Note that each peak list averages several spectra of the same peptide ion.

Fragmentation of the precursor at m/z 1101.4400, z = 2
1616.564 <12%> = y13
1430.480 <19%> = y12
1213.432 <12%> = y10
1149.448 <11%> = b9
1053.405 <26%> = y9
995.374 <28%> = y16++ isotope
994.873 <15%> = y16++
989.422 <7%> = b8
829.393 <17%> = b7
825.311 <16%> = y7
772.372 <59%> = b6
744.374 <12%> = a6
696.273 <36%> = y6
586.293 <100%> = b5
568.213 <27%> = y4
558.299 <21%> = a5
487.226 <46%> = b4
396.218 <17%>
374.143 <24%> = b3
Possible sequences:
1) NVC[Carbamidomethyl]LVWGC[Carbamidomethyl]C[Carbamidomethyl]PMEGATC[Carbamidomethyl]C[Carbamidomethyl]K (prob. 0.99)
Elemental formula: C88H140N26O28S6 | Calculated monoisotopic mass: 2200.8655 Da | Bonds covered: 11 of 17

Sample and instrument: The sample was taken from Zea mays. Precursors were fragmented using CID.